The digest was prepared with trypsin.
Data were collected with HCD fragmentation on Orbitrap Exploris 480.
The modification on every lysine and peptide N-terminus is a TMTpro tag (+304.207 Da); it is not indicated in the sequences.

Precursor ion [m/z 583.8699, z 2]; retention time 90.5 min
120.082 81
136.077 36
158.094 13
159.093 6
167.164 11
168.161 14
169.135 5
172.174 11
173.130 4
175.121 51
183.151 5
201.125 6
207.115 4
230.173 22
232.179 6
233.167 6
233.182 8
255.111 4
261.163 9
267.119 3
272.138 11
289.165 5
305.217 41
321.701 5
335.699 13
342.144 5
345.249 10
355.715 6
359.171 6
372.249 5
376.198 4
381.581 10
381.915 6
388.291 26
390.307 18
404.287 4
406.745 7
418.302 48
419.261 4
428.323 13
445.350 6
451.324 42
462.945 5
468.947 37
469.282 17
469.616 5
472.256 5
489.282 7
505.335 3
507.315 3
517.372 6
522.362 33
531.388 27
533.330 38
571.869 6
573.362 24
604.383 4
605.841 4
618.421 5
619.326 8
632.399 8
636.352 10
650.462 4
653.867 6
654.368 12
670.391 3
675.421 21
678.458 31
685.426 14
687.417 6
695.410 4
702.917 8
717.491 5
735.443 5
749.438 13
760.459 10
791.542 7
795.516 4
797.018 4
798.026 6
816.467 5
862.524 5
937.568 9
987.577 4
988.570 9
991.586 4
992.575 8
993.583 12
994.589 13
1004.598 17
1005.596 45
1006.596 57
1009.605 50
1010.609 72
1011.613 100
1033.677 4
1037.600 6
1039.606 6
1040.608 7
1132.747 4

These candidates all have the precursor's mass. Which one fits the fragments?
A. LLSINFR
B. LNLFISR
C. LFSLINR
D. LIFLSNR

D, sequence LIFLSNR. Matching b and y ions: 6 for A, 3 for B, 4 for C and 10 for D.

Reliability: 0.99
Assigned peaks:
m/z 175.121: y1
m/z 289.165: y2
m/z 376.198: y3
m/z 489.282: y4
m/z 636.352: y5
m/z 749.438: y6
m/z 418.302: b1
m/z 531.388: b2
m/z 678.458: b3
m/z 791.542: b4
m/z 158.094: y1-17
m/z 272.138: y2-17
m/z 359.171: y3-17
m/z 472.256: y4-17
m/z 619.326: y5-17
m/z 390.307: a1
m/z 650.462: a3
m/z 120.082: imm. F
m/z 305.217: cleaved tag